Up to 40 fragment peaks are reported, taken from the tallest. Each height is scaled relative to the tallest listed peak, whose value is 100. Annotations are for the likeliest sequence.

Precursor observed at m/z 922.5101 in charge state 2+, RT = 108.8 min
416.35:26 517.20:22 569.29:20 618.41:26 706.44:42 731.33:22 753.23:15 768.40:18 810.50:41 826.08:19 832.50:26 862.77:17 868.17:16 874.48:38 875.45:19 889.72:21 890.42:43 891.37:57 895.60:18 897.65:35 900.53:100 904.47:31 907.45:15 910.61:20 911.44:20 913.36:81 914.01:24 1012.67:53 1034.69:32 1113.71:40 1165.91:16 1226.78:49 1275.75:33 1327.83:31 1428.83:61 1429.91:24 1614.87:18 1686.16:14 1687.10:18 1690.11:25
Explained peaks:
913.36	parent-H2O 2+
1428.83	y14
1012.67	y10
1226.78	y12
810.50	y8
1113.71	y11
1275.75	b10
1034.69	b7
1327.83	y13
832.50	b5
618.41	b3
416.35	b1
1429.91	y14 iso1
517.20	b2
731.33	b4
911.44	y9
569.29	y5
Putative peptide: [TMT6plex]-WTTLTTTGPSPSLPR, secure
Modified residues: a TMT 6/10/11-plex tag on the N-terminus
Chemical formula: C80[13C]4H135N20[15N]O25
Error: +0.8 ppm
Explained intensity: 49%
Backbone bonds with an ion: 8 of 14
Observed mass: 1843.006 Da

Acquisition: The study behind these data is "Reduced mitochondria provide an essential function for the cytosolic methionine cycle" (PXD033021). Origin (species): Paratrimastix pyriformis. Conditions of this sample: material: cells; tmt channels: differential centrifugation subcellular fractions (LOPIT). Peptides were produced with trypsin as the protease. Acquisition details: instrument Orbitrap Fusion, fragmentation CID. Expect fragment mass errors of up to 0.5 m/z.